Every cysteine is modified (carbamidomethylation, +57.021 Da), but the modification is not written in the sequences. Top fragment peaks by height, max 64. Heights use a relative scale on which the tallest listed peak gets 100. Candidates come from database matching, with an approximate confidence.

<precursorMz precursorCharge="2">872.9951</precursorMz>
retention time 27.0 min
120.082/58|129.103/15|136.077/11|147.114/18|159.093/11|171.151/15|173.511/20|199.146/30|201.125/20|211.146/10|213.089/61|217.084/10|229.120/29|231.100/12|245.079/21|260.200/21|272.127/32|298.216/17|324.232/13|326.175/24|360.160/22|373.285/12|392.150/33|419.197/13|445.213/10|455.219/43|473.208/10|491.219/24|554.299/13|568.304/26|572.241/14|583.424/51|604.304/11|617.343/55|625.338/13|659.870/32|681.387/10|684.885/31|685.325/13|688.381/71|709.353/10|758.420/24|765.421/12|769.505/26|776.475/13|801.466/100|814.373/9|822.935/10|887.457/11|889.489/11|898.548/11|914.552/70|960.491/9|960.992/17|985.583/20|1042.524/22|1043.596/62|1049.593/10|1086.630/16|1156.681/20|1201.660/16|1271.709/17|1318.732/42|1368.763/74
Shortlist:
* VVVEPTACLGFAGALLK (almost certain, 99%)
Modifications: only the fixed ones; Theoretical neutral mass: 1743.9593 Da; Explained intensity: 19%; Cleavages seen: 8 of 16; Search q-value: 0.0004; Species: Saccharomyces cerevisiae; Precursor neutral mass: 1743.976 Da
Interpreted peaks:
120.082/58 (F immonium)|129.103/15 (y1-H2O)|136.077/11 (unassigned)|147.114/18 (y1)|159.093/11 (unassigned)|171.151/15 (a2)|173.511/20 (unassigned)|199.146/30 (b2)|201.125/20 (unassigned)|211.146/10 (unassigned)|213.089/61 (unassigned)|217.084/10 (unassigned)|229.120/29 (unassigned)|231.100/12 (unassigned)|245.079/21 (unassigned)|260.200/21 (y2)|272.127/32 (unassigned)|298.216/17 (b3)|324.232/13 (unassigned)|326.175/24 (unassigned)|360.160/22 (unassigned)|373.285/12 (y3)|392.150/33 (unassigned)|419.197/13 (unassigned)|445.213/10 (unassigned)|455.219/43 (unassigned)|473.208/10 (unassigned)|491.219/24 (unassigned)|554.299/13 (unassigned)|568.304/26 (unassigned)|572.241/14 (unassigned)|583.424/51 (unassigned)|604.304/11 (unassigned)|617.343/55 (unassigned)|625.338/13 (unassigned)|659.870/32 (y13^2)|681.387/10 (unassigned)|684.885/31 (unassigned)|685.325/13 (unassigned)|688.381/71 (unassigned)|709.353/10 (unassigned)|758.420/24 (unassigned)|765.421/12 (y15-NH3^2)|769.505/26 (unassigned)|776.475/13 (y8)|801.466/100 (unassigned)|814.373/9 (unassigned)|822.935/10 (unassigned)|887.457/11 (unassigned)|889.489/11 (unassigned)|898.548/11 (unassigned)|914.552/70 (unassigned)|960.491/9 (unassigned)|960.992/17 (unassigned)|985.583/20 (unassigned)|1042.524/22 (unassigned)|1043.596/62 (unassigned)|1049.593/10 (y10)|1086.630/16 (unassigned)|1156.681/20 (unassigned)|1201.660/16 (unassigned)|1271.709/17 (unassigned)|1318.732/42 (y13)|1368.763/74 (unassigned)

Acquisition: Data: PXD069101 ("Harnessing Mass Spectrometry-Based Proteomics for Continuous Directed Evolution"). The sample is from Saccharomyces cerevisiae. Sample conditions: method: nano C18 LC, Orbitrap Fusion DDA, label-free. enzyme=trypsin. Fragmentation was carried out by HCD.